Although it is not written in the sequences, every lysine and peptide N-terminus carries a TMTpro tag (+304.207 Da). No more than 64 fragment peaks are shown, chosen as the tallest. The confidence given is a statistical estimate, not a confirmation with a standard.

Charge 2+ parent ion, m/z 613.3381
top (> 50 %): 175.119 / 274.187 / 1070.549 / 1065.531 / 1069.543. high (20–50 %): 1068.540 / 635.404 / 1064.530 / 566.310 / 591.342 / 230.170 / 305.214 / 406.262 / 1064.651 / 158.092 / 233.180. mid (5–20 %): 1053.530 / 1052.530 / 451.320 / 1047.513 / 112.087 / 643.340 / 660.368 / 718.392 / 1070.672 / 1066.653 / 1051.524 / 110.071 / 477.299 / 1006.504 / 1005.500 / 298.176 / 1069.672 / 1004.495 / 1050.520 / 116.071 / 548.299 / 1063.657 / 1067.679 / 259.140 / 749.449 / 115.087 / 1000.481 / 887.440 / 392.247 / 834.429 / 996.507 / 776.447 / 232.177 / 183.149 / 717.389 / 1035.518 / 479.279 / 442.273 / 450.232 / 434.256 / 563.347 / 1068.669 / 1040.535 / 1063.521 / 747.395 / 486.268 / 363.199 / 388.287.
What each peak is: 175.12 [y(1) +R]; 363.20 [y(3) +ST]; 450.23 [y(4) +S]; 660.37 [y(6) +PL]; 747.40 [y(7) +S]; 834.43 [y(8) +S]; 392.25 [b(1) +S]; 479.28 [b(2) +S]; 566.31 [b(3) +S]; 776.45 [b(5) +PL]; 158.09 [y(1)-NH3]; 259.14 [y(2)-NH3]; 643.34 [y(6)-NH3]; 548.30 [b(3)-H2O]; 298.18 [SPL internal]; 112.09 [Imm-R-NH3]; 305.21 [intact tag]
Matches:
* SSSPLSSTR - firm, 99%
Modifications: only the fixed ones
Formula: C44[13C]7H89N13[15N]2O19
Error: -1.5 ppm
Explained intensity: 25%
Residues whose order the peaks leave open: P4-L5, S7-T8

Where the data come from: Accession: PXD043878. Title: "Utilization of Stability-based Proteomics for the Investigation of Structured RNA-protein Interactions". The sample comes from Homo sapiens. Sample conditions: strain: LNCaP; material: nuclear lysate. Protease used: trypsin. Fragmentation: HCD; instrument: Orbitrap Exploris 480.